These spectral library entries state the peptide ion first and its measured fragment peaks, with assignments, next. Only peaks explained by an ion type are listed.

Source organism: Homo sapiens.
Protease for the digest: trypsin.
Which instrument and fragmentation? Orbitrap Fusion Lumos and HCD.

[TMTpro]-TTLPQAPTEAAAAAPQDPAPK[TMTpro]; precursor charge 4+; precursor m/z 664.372
BEGIN PEAKS
* 548.373 -> 100.0 <y2>
* 620.394 -> 70.1 <b3>
* 341.146 -> 52.0 <internal PQD>
* 916.542 -> 48.9 <b6>
* 716.463 -> 39.4 <y4>
* 274.690 -> 36.3 <y2++>
* 226.118 -> 35.8 <internal PQ>
* 845.505 -> 18.6 <b5>
* 451.321 -> 17.6 <y1>
* 399.188 -> 16.3 <internal APTE>
* 507.310 -> 15.1 <b2>
* 328.150 -> 12.0 <internal PTE>
* 528.804 -> 10.5 <y7++>
* 297.156 -> 9.5 <internal PQA>
* 169.097 -> 9.5 <internal AP>
* 541.261 -> 8.8 <internal PTEAAA>
* 141.102 -> 8.5 <internal AP-CO>
* 310.140 -> 8.3 <internal PTE-H2O>
* 619.410 -> 8.1 <y3>
* 412.183 -> 8.1 <internal APQD>
* 1057.603 -> 7.7 <y7 M+1>
* 602.383 -> 7.5 <b3-H2O>
* 470.225 -> 7.3 <internal PTEAA>
* 831.489 -> 7.3 <y5>
* 592.400 -> 6.5 <a3>
* 1056.600 -> 6.5 <y7>
* 509.236 -> 6.3 <internal PQDPA>
* 358.735 -> 5.9 <y4++>
* 284.124 -> 5.8 <internal DPA>
* 198.124 -> 5.6 <internal PQ-CO>
* 181.097 -> 5.3 <internal PT-H2O>
* 199.108 -> 4.3 <internal PT>
* 305.214 -> 4.1 <whole tag>
* 381.177 -> 4.0 <internal DPAP>
* 406.262 -> 3.8 <b1>
* 285.156 -> 3.8 <internal AAAA>
* 244.093 -> 3.6 <internal QD>
* 214.119 -> 3.3 <internal AAA>
* 564.823 -> 3.1 <y8++ M+1>
* 564.324 -> 3.1 <y8++>
* 213.086 -> 3.1 <internal DP>
* 489.299 -> 3.0 <b2-H2O>
* 817.510 -> 2.6 <a5>
END PEAKS
P(correct): 0.99

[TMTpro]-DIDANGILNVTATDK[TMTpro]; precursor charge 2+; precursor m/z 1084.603
BEGIN PEAKS
* 648.353 -> 100.0 <b3>
* 451.321 -> 88.3 <y1>
* 1003.538 -> 83.4 <b7>
* 1052.588 -> 76.1 <y7>
* 839.480 -> 70.5 <y5>
* 1230.666 -> 63.8 <b9>
* 890.454 -> 59.5 <b6>
* 420.242 -> 56.0 <b1>
* 667.395 -> 48.9 <y3>
* 1116.622 -> 48.2 <b8>
* 1165.675 -> 41.6 <y8>
* 1076.096 -> 40.1 <precursor-NH3++>
* 1329.734 -> 39.1 <b10>
* 833.432 -> 38.0 <b5>
* 566.348 -> 32.0 <y2>
* 738.434 -> 32.0 <y4>
* 1520.863 -> 29.1 <y12>
* 1335.781 -> 28.8 <y10>
* 975.542 -> 25.8 <a7>
* 938.548 -> 25.6 <y6>
* 305.214 -> 19.6 <whole tag>
* 719.390 -> 19.2 <b4>
* 533.326 -> 19.1 <b2>
* 1075.607 -> 17.2 <precursor-H2O++>
* 1635.888 -> 13.1 <y13>
* 1717.894 -> 12.4 <b14>
* 1449.825 -> 11.1 <y11>
* 1099.596 -> 10.6 <b8-NH3>
* 1501.822 -> 10.5 <b12>
* 1202.666 -> 10.0 <a9>
* 1413.762 -> 9.2 <b11-NH3>
* 1412.775 -> 8.6 <b11-H2O>
* 821.467 -> 8.5 <y5-H2O>
END PEAKS
P(correct): 0.99

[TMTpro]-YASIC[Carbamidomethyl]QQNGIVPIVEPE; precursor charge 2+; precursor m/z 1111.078
BEGIN PEAKS
* 245.113 -> 100.0 <y2>
* 439.255 -> 59.8 <internal PIVE>
* 1439.722 -> 49.9 <b10>
* 739.430 -> 45.2 <b4>
* 1538.790 -> 45.1 <b11>
* 1326.639 -> 41.2 <b9>
* 211.144 -> 36.4 <internal PI>
* 183.149 -> 35.9 <internal PI-CO>
* 310.212 -> 34.5 <internal IVP>
* 899.460 -> 30.7 <b5>
* 1027.517 -> 27.2 <b6>
* 1155.576 -> 21.6 <b7>
* 626.347 -> 21.2 <b3>
* 1411.728 -> 20.9 <a10>
* 1269.618 -> 19.2 <b8>
* 683.360 -> 18.8 <y6>
* 468.278 -> 15.4 <b1>
* 539.315 -> 14.3 <b2>
* 1521.762 -> 12.5 <b11-NH3>
* 148.061 -> 10.7 <y1>
* 1422.697 -> 9.9 <b10-NH3>
* 356.145 -> 9.5 <y3-H2O>
* 721.420 -> 8.5 <b4-H2O>
* 665.345 -> 6.7 <y6-H2O>
* 871.465 -> 5.8 <a5>
* 711.437 -> 5.8 <a4>
* 440.283 -> 5.6 <a1>
* 229.119 -> 5.5 <internal VE>
* 999.523 -> 5.3 <a6>
* 305.214 -> 4.4 <whole tag>
* 409.281 -> 4.0 <internal VPIV>
* 197.129 -> 3.9 <internal VP>
* 374.156 -> 3.9 <y3>
* 289.096 -> 3.8 <internal C[Carbamidomethyl]Q>
* 1309.615 -> 3.5 <b9-NH3>
END PEAKS
P(correct): 0.90
Also possible: [TMTpro]-YASIC[Carbamidomethyl]QQNGLVPIVEPE (confidence 0.10)

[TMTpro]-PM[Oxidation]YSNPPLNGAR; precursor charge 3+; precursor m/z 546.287
BEGIN PEAKS
* 724.410 -> 100.0 <y7>
* 627.357 -> 77.4 <y6>
* 549.303 -> 76.4 <b2>
* 136.076 -> 52.6 <Imm-Y>
* 362.709 -> 48.2 <y7++>
* 305.214 -> 37.7 <whole tag>
* 838.452 -> 25.0 <y8>
* 314.182 -> 18.3 <y6++>
* 712.366 -> 16.4 <b3>
* 485.305 -> 16.1 <b2-CH4SO>
* 913.441 -> 13.8 <b5>
* 707.384 -> 12.0 <y7-NH3>
* 849.440 -> 11.6 <b5-CH4SO>
* 530.305 -> 11.5 <y5>
* 417.220 -> 10.6 <y4>
* 925.485 -> 7.0 <y9>
* 684.371 -> 7.0 <a3>
* 175.119 -> 6.6 <y1>
* 648.368 -> 5.8 <b3-CH4SO>
* 799.399 -> 5.6 <b4>
* 781.388 -> 4.8 <b4-H2O>
* 223.108 -> 4.3 <internal YS-CO>
* 610.331 -> 4.3 <y6-NH3>
* 821.434 -> 3.9 <y8-NH3>
* 400.194 -> 3.7 <y4-NH3>
* 303.177 -> 3.5 <y3>
* 735.400 -> 3.5 <b4-CH4SO>
* 233.092 -> 2.6 <internal YS-H2O>
* 251.103 -> 2.6 <internal YS>
* 1088.548 -> 2.6 <y10>
END PEAKS
P(correct): 0.98